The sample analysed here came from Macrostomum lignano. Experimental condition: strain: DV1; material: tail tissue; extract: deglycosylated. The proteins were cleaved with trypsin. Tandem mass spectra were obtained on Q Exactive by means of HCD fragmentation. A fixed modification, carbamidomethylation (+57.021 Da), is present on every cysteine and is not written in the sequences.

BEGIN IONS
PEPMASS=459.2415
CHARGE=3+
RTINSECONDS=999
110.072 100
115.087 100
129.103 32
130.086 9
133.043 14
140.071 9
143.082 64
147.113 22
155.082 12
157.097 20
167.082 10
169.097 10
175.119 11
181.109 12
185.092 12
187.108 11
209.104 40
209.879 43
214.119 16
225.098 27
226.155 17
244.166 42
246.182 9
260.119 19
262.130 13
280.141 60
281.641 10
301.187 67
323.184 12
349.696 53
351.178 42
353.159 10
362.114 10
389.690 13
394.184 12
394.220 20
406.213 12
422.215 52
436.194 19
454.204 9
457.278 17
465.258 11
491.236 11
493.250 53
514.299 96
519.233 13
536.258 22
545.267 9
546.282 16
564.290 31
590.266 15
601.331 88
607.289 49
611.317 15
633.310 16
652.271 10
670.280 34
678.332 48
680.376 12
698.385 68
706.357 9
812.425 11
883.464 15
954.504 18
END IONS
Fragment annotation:
  147.11 y1+
  244.17 y2+
  301.19 y3+
  457.28 y5+
  514.30 y6+
  601.33 y7+
  698.39 y8+
  349.70 y8++
  812.43 y9+
  883.46 y10+
  954.50 y11+
  546.28 y12++
  143.08 b2+
  214.12 b3+
  422.22 b5+
  493.25 b6+
  564.29 b7+
  678.33 b8+
  129.10 y1-H2O+
  130.09 y1-NH3+
  226.16 y2-H2O+
  680.38 y8-H2O+
  115.09 a2+
  394.22 a5+
  465.26 a6+
  155.08 internal GP
  157.10 internal GV
  167.08 internal PS-H2O
  181.11 internal AH-CO
  185.09 internal PS
  209.10 internal AH
  280.14 internal AAH
  351.18 internal AAAH
  394.18 internal HAAN
  110.07 H immonium
ID: AAAAHAANPSGGVGPK
Probability: 0.99
Elemental formula: C58H94N20O19
Precursor error: +1.6 ppm
Share of listed intensity explained: 74%
Cleavages seen: 13 of 15
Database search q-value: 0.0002
Neutral mass: 1374.703 Da
Order not fixed by the main ion series: G12-V13